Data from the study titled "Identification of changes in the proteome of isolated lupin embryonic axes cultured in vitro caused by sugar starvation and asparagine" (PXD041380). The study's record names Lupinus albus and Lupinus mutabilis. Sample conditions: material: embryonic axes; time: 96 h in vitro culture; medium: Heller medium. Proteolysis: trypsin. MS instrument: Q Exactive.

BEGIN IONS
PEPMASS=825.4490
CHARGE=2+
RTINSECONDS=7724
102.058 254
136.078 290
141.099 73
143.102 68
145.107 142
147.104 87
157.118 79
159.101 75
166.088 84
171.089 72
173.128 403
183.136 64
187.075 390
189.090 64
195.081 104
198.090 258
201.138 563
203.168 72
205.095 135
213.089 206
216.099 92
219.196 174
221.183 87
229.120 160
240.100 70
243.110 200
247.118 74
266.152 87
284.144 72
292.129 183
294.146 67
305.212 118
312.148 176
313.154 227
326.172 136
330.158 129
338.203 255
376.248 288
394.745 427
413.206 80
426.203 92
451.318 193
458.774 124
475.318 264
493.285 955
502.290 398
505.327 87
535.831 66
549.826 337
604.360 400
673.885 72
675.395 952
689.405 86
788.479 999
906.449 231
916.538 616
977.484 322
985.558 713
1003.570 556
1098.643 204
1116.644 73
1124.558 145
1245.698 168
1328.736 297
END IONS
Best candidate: (itraq8)-AVEAIQSIETVEG 99%
Calculated monoisotopic mass: 1648.8826 Da; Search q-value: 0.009; Precursor neutral mass: 1648.883 Da; Termini: one end was not made by the enzyme
Peaks accounted for:
- 376.248: b1
- 475.318: b2
- 604.360: b3
- 675.395: b4
- 788.479: b5
- 916.538: b6
- 1003.570: b7
- 1116.644: b8
- 1245.698: b9
- 985.558: b7-H2O
- 1098.643: b8-H2O
- 1328.736: b10-H2O
- 305.212: cleaved tag